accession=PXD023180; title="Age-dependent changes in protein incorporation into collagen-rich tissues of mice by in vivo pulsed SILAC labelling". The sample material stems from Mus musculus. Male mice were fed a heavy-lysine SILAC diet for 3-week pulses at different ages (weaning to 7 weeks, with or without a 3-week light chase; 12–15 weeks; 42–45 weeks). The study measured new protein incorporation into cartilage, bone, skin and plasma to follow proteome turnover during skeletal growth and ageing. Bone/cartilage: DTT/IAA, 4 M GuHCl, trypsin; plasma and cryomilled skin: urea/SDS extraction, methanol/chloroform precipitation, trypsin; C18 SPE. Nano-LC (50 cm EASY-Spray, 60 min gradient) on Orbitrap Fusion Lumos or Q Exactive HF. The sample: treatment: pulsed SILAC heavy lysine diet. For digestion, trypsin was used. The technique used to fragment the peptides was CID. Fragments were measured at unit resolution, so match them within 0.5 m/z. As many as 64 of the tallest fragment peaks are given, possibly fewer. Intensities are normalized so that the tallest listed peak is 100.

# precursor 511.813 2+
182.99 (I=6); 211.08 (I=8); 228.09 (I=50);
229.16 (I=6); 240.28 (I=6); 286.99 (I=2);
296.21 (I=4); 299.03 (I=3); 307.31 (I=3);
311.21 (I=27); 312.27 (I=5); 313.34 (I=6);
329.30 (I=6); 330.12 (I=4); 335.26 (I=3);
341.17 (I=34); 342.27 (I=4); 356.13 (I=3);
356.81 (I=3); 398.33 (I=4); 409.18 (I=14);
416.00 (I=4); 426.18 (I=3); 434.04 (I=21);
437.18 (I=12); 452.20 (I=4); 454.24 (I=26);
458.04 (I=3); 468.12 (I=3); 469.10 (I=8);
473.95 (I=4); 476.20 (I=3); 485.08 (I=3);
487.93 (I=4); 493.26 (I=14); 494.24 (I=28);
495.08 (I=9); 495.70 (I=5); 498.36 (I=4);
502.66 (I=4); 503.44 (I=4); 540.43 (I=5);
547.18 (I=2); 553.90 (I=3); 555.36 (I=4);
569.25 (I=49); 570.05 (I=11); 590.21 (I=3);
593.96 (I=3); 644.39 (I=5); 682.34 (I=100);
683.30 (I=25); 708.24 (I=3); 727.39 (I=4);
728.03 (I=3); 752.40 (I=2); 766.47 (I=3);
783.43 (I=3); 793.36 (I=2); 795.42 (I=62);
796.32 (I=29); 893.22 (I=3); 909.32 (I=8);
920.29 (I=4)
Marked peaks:
569.25	y5+
682.34	y6+ +L
795.42	y7+ +I
228.09	b2+ +LN
341.17	b3+ +I
783.43	b7+
335.26	y3-H2O+
211.08	b2-NH3+
766.47	b7-NH3+
437.18	b4-NH3+ or y4-NH3+
454.24	y4+ or b4+
570.05	y5+ iso1
683.30	y6+ iso1
796.32	y7+ iso1
Best hit: LNILDTLSK(+6.02) - very high
Modifications: a heavy SILAC label on K9 | Calculated monoisotopic mass: 1021.6115 Da | Matched intensity: 59% | Cleavages seen: 4 of 8 | Source protein: 26S proteasome non-ATPase regulatory subunit 2 (Psmd2, Q8VDM4) | Residues: 704-712 | Species: Mus musculus | Order not shown by the fragments: L1-N2, D5-L7, S8-K9